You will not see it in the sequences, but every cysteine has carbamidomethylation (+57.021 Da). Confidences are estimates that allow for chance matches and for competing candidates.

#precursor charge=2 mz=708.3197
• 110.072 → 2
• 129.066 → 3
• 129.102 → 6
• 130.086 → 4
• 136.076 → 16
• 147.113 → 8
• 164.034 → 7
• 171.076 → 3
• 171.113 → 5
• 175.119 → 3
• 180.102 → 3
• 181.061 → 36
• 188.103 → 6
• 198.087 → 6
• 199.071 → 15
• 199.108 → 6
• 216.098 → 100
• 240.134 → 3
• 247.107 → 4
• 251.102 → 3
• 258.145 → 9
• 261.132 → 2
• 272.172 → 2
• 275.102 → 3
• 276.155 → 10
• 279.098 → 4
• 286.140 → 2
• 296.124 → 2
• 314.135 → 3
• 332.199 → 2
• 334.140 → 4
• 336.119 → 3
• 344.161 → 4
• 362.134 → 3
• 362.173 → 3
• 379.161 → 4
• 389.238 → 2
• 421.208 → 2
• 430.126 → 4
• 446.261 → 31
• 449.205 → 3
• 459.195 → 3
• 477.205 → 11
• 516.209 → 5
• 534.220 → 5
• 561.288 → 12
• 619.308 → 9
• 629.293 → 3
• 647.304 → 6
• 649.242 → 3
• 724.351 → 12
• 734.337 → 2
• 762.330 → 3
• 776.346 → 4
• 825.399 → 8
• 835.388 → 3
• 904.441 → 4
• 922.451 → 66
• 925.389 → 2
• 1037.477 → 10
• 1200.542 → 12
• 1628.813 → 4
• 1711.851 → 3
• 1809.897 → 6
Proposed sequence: SQYDPTYDGIEK - 0.99
Error: -0.3 ppm | Intensity explained: 73% | Backbone bonds with an ion: 10 of 11 | Organism: Spodoptera frugiperda | Neutral mass: 1414.625 Da | Order not shown by the fragments: S1-Q2
Annotation:
  129.102 y1-H2O
  130.086 y1-NH3
  136.076 immonium Y
  147.113 y1
  171.113 int GI
  188.103 a2
  198.087 b2-H2O
  199.071 b2-NH3
  199.108 int PT
  216.098 b2
  251.102 int YD-CO
  258.145 y2-H2O
  276.155 y2
  279.098 int YD
  286.140 int DGI
  296.124 int DPT-H2O
  314.135 int DPT
  336.119 int YDG
  344.161 int PTY-H2O
  362.134 b3-NH3
  362.173 int PTY
  379.161 b3
  389.238 y3
  446.261 y4
  449.205 int YDGI
  534.220 int PTYDG
  561.288 y5
  647.304 int PTYDGI
  724.351 y6
  825.399 y7
  904.441 y8-H2O
  922.451 y8
  1037.477 y9
  1200.542 y10

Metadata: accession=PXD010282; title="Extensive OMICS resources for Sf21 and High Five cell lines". The study's record names Spodoptera frugiperda and Trichoplusia ni. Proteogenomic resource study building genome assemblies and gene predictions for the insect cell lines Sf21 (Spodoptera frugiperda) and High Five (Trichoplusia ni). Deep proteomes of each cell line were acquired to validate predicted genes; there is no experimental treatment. Conditions of this sample: strain: Sf21; material: cells; extract: tryptic peptides, high pH reversed-phase prefractionated; method: MaxQuant Andromeda peak list, HCD FTMS. Protease used: trypsin. These are deconvoluted peaks, so an ion of higher charge, the precursor included, can appear at its 1+ m/z.